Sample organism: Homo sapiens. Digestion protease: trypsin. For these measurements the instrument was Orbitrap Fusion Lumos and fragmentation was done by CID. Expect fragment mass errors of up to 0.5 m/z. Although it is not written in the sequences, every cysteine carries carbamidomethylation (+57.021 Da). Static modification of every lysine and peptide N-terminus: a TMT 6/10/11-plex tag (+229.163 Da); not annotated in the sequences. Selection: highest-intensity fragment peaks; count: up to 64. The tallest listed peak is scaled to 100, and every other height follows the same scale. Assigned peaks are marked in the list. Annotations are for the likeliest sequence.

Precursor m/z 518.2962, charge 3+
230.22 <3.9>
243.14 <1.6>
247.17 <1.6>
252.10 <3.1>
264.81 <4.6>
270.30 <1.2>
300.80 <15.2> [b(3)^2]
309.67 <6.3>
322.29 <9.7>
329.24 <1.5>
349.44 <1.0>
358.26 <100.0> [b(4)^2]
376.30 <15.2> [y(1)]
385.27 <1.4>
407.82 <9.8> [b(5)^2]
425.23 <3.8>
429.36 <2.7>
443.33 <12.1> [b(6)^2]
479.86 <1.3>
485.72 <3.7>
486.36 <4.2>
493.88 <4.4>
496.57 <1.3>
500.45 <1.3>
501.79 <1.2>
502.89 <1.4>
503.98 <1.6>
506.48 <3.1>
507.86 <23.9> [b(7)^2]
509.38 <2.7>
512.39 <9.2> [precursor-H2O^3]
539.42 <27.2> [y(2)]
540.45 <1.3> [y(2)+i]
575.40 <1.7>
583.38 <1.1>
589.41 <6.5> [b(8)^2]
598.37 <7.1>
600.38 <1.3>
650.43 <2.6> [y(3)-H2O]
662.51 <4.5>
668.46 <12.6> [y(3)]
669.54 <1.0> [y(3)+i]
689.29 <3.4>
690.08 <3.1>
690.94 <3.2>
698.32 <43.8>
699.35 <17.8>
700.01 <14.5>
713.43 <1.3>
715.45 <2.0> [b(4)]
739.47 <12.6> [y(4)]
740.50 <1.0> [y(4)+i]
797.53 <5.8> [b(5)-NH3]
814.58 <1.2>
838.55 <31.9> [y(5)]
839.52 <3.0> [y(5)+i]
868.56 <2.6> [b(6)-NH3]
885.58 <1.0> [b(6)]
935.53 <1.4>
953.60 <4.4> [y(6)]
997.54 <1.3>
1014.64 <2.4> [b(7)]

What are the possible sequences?
VRDDVAEYK
Chance of being right: 0.99

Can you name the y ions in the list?
y1, y2, y3, y4, y5 and y6.